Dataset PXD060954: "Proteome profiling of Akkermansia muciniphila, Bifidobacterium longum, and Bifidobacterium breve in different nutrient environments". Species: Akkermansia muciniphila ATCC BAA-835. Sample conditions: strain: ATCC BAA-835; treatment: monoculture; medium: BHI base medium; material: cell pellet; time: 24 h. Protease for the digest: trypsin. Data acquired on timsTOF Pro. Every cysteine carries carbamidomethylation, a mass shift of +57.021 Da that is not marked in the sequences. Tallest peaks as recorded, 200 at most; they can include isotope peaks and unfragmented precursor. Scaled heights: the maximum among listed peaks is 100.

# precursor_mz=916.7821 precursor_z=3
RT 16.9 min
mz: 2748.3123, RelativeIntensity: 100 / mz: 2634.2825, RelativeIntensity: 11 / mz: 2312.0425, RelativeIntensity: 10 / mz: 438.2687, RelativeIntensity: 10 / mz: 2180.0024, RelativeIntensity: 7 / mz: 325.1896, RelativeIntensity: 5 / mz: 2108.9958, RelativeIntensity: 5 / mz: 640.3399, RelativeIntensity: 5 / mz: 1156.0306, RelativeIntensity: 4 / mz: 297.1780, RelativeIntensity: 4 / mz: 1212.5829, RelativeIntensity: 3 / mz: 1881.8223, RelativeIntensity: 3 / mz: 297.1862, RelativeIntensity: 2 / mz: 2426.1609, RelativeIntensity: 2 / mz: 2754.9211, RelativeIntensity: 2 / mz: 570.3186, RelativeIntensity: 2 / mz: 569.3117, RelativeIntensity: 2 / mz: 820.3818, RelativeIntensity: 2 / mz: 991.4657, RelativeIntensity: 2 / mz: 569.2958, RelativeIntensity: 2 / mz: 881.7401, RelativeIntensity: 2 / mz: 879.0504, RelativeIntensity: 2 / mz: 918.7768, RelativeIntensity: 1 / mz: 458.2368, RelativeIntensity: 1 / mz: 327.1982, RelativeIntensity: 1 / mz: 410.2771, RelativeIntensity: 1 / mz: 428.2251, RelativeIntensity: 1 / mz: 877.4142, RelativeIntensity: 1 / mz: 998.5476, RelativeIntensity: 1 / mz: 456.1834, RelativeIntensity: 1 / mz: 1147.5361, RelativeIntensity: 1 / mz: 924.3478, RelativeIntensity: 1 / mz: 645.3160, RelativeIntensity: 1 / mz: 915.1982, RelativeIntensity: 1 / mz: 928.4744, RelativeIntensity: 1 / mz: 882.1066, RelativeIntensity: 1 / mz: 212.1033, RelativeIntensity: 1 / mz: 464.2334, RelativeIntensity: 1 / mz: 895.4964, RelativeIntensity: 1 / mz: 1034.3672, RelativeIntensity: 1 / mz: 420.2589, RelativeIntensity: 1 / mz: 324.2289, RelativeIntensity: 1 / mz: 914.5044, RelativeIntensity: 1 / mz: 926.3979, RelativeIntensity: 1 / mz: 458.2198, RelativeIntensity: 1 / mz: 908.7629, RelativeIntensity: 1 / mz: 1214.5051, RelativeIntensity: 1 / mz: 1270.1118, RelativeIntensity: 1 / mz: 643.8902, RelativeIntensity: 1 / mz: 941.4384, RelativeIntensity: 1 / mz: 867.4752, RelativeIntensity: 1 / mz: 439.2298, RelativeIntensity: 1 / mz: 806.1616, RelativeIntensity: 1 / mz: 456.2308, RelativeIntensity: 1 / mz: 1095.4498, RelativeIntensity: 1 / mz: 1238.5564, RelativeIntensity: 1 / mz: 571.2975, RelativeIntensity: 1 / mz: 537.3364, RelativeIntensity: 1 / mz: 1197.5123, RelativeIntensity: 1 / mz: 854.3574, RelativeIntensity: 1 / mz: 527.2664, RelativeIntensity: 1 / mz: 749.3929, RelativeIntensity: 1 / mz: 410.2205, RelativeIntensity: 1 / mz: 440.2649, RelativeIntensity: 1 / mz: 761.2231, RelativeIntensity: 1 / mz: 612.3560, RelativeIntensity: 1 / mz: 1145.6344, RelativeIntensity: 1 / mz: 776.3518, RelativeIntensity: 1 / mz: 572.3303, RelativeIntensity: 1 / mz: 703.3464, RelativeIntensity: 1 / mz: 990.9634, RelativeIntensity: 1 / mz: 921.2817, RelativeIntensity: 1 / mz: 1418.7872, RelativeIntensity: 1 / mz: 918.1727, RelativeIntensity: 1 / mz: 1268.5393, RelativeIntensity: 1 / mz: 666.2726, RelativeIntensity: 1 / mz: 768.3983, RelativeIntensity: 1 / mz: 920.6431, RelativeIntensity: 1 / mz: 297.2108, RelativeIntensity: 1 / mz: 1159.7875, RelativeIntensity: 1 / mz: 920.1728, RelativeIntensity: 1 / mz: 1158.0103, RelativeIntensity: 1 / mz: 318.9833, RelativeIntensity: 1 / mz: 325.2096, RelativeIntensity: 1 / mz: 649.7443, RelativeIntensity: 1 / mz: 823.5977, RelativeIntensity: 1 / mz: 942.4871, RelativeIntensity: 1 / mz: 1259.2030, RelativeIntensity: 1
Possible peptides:
- GGPIIMAQVENEYGSYGSDKDYVKK (0.90)
Chemical formula: C121H186N30O41S
Calculated mass: 2747.3112 Da
Backbone bonds with an ion: 11 of 24
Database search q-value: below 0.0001
Species: Akkermansia muciniphila
Measured neutral mass: 2747.324 Da
Order taken from the database: E10-G14, S15-S18, D19-D21, Y22-K25
What each peak is: 212.1033 [b3]; 324.2289 [int(PII)]; 325.1896 [b4]; 410.2771 [a5]; 420.2589 [b5-H2O]; 438.2687 [b5]; 537.3364 [y4]; 569.3117 [b6]; 612.3560 [a7]; 640.3399 [b7]; 645.3160 [y11++]; 768.3983 [b8]; 867.4752 [b9]; 895.4964 [y7]; 941.4384 [y16++]; 990.9634 [y17++]; 1147.5361 [y20-NH3++]; 1156.0306 [y20++]; 1212.5829 [y21++]; 1881.8223 [y16]; 2108.9958 [y18]; 2180.0024 [y19]; 2634.2825 [y23]; 2748.3123 [precursor]